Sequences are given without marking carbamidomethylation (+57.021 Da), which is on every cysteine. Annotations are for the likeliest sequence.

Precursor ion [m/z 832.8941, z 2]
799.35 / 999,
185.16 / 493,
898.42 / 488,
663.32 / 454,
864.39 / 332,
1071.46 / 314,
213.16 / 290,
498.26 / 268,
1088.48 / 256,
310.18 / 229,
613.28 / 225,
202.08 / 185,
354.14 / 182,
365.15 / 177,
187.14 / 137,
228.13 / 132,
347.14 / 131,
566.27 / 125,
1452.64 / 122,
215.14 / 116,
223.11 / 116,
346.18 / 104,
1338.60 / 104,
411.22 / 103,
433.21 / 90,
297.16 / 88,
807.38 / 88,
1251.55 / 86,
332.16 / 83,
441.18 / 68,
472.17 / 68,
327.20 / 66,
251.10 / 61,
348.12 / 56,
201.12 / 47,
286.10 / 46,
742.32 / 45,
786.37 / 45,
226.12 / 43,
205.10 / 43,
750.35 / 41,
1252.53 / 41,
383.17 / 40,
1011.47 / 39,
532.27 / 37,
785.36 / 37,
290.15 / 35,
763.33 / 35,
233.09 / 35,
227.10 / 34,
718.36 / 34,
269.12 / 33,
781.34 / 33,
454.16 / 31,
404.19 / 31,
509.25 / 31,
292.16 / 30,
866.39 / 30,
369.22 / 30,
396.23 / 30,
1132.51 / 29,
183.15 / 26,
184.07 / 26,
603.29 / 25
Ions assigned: 310.18 -> y2 +YK, 411.22 -> y3 +T, 498.26 -> y4 +S, 613.28 -> y5 +D, 742.32 -> y6 +E, 799.35 -> y7 +G, 898.42 -> y8 +V, 1088.48 -> y9 +W(kyn), 1251.55 -> y10 +Y, 1338.60 -> y11 +S, 1452.64 -> y12 +N, 213.16 -> b2 +VL, 327.20 -> b3 +N, 292.16 -> y2-H2O, 781.34 -> y7-H2O, 1071.46 -> y9-NH3, 396.23 -> b4-H2O, 185.16 -> a2, 184.07 -> NS-H2O internal, 202.08 -> NS internal, 223.11 -> SY-CO internal, 228.13 -> LN internal, 233.09 -> SY-H2O internal, 251.10 -> SY internal, 290.15 -> W(kyn)V internal, 347.14 -> NSY-H2O internal, 354.14 -> YW(kyn) internal, 365.15 -> NSY internal, 441.18 -> SYW(kyn) internal
ID: VLNSYW(kyn)VGEDSTYK
Reliability: probable, 90%
Alternative assignments: none
Modifications: oxidation to kynurenine on W6; Formula: C75H109N17O26; Monoisotopic mass: 1663.7730 Da; Precursor error: +0.4 ppm; Matched intensity: 67%; Cleavages seen: 11 of 13; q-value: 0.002; Species: Homo sapiens; Neutral mass: 1663.774 Da; Order not shown by the fragments: V1-L2, Y13-K14

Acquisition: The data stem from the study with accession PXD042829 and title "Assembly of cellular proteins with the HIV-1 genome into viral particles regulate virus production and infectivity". The sample originates from Homo sapiens. Experimental condition: strain: SupT1; material: Flag immunoprecipitate from cell lysate. The sample was digested using trypsin. The instrument in this experiment was Q Exactive. The peak lists were processed by MaxQuant, which moves fragments of known charge to their 1+ m/z.